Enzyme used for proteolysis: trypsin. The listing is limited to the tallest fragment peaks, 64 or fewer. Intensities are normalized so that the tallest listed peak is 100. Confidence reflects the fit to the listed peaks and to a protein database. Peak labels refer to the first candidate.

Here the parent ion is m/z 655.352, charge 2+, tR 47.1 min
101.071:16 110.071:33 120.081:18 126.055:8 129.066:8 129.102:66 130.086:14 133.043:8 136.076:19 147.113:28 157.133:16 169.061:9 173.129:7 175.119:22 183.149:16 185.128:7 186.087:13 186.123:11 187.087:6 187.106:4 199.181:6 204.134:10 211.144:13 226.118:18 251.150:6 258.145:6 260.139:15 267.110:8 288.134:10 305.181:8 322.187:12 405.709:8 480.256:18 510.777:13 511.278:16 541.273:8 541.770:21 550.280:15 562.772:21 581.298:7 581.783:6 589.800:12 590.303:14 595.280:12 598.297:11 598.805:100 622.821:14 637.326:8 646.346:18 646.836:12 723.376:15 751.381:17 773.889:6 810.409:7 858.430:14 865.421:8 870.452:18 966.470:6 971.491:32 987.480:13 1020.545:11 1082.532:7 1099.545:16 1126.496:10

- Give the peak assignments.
  101.071 [Q immonium], 120.081 [F immonium], 136.076 [Y immonium], 175.119 [y_1], 183.149 [a_2], 211.144 [b_2], 226.118 [int. PQ], 480.256 [y_4], 541.273 [y_9-H2O^2], 541.770 [y_9-NH3^2], 550.280 [y_9^2], 589.800 [y_10-H2O^2], 590.303 [y_10-H2O^2 13C], 595.280 [y_5], 598.805 [y_10^2], 646.346 [precursor-H2O^2], 646.836 [precursor-NH3^2], 723.376 [y_6], 870.452 [y_7], 971.491 [y_8], 1082.532 [y_9-NH3], 1099.545 [y_9]

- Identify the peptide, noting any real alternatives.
  LPQTFKDYAAR
Est. probability: 99%
Probable co-eluting peptide: GQC(+57.02)TNPYGWTK (2+), giving 147.113 [y_1], 186.087 [b_2], 751.381 [y_6], 865.421 [y_7], 966.470 [y_8], 1126.496 [y_9]